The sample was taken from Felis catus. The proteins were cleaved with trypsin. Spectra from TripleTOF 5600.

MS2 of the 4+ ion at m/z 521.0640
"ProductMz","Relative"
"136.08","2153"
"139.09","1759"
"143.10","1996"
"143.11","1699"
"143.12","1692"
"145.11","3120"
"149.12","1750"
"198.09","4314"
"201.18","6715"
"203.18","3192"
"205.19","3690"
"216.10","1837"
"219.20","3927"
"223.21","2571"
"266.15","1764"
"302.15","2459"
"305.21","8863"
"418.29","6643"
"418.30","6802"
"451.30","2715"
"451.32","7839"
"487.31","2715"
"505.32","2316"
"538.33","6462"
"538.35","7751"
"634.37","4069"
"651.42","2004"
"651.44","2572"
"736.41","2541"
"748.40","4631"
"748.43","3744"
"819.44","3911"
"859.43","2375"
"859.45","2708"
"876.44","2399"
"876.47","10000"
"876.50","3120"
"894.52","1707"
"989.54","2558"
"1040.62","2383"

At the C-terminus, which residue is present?
It is lysine (K).

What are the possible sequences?
[iTRAQ8plex]-LSENAGIQSLLLSK[iTRAQ8plex] [99%]

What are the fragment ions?
305.21 = tag ion | 418.30 = b_1 | 451.32 = y_1 | 538.33 = y_7-NH3++ | 538.35 = y_2 | 634.37 = b_3 | 651.44 = y_3 | 748.43 = b_4 | 819.44 = b_5 | 859.45 = b_6-NH3 | 876.47 = b_6 | 989.54 = b_7

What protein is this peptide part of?
Retinoic acid induced 14 (RAI14, A0ABI7Y6W0), residues 233 to 246.

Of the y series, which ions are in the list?
y1, y2 and y3.